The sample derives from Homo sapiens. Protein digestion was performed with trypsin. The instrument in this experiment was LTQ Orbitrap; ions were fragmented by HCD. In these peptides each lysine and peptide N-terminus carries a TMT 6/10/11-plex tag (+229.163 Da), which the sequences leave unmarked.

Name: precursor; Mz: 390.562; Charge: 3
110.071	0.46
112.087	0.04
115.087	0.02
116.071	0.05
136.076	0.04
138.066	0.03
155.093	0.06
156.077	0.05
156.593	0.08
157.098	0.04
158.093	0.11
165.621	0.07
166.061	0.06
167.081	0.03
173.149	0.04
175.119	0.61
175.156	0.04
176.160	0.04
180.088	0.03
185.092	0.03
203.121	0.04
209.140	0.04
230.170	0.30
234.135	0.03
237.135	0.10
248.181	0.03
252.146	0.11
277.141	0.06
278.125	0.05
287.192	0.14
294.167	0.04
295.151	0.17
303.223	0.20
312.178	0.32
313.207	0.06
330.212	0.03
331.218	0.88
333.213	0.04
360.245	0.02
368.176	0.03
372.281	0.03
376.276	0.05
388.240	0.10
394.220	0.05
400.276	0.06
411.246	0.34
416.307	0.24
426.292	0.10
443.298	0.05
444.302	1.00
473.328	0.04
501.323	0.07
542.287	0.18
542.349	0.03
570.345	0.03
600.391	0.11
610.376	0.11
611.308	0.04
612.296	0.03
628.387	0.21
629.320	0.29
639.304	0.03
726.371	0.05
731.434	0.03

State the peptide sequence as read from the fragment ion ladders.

The precursor m/z of 390.562 at charge 3+ translates to a neutral mass of 1168.664 Da.

The y series is read from the C-terminus and starts from water plus a proton (19.018):
y1 175.119: +156.101 = R
y2 312.178: +137.059 = H
y3 411.246: +99.068 = V
y4 542.287: +131.041 = M
y5 629.320: +87.033 = S
y6 726.371: +97.051 = P
End of the y ladder to MH+: 443.30 = possibly L/I + T, after taking off the terminal +229.16

b series, reading in from the N-terminus, initial value a proton (1.007):
b1 331.218: +330.211 = T with the terminal +229.16
b2 444.302: +113.084 = L/I
b4 628.387: +184.085 = possibly P + S

The match is the peptide TLPSMVHR. Its calculated mass is 1168.659 Da. Telling L from I takes more than these masses.

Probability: 99%
Interpreted peaks:
110.071  imm(H)
112.087  imm(R-NH3)
156.593  y2 2+
157.098  internal PS-CO
158.093  y1-NH3
167.081  internal PS-H2O
175.119  y1
185.092  internal PS
209.140  internal VH-CO
230.170  whole tag
237.135  internal VH
294.167  y2-H2O
295.151  y2-NH3
303.223  a1
312.178  y2
331.218  b1
368.176  internal MVH
394.220  y3-NH3
411.246  y3
416.307  a2
426.292  b2-H2O
444.302  b2
542.287  y4
600.391  a4
610.376  b4-H2O
611.308  y5-H2O
612.296  y5-NH3
628.387  b4
629.320  y5
726.371  y6